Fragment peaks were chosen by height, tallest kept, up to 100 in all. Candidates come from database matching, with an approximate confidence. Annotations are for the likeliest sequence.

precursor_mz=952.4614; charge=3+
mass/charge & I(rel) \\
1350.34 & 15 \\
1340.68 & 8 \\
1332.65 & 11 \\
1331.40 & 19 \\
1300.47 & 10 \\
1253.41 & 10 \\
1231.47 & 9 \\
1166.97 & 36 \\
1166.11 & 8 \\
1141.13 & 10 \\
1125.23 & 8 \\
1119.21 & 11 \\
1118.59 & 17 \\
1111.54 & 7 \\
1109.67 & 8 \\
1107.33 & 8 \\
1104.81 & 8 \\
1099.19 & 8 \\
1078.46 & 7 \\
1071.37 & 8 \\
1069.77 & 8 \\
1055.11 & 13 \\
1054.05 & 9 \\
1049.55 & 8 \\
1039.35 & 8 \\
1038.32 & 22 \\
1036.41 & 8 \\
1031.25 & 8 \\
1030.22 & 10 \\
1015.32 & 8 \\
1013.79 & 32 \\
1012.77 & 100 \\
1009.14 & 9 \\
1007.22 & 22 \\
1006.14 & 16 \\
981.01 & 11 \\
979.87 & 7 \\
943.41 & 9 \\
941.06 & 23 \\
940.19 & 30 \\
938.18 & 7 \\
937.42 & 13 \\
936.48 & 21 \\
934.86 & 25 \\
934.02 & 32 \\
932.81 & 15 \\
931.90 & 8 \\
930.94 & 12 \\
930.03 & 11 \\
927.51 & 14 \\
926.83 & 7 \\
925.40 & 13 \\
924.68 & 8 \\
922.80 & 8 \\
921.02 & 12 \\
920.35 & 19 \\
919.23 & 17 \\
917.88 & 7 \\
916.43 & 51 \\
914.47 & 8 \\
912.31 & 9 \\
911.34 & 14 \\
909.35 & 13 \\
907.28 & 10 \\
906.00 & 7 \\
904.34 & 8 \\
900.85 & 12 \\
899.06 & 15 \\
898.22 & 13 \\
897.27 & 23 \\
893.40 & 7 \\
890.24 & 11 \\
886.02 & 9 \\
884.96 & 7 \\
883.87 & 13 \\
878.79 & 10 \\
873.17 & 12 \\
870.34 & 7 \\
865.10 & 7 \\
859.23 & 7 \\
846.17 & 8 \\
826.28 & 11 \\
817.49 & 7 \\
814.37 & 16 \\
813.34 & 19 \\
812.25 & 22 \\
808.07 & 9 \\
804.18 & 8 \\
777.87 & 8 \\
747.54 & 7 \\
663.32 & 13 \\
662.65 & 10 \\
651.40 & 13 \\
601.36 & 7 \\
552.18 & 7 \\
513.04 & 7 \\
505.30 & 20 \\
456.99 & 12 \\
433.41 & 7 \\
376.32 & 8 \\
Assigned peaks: -
What it could be: no peptide assigned
Observed mass: 2854.362 Da

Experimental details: Organism: Homo sapiens. Cells and islets lysed, FASP digestion, TMT 11-plex labelling, offline basic pH reversed-phase fractionation into 12 fractions; nanoLC (Accucore C18, 2.5 h gradient) on Orbitrap Fusion with multi-notch SPS-MS3 quantification. The protease here was trypsin. MS/MS on Orbitrap Fusion, fragmentation by CID. Fragments were measured at unit resolution, so match them within 0.5 m/z.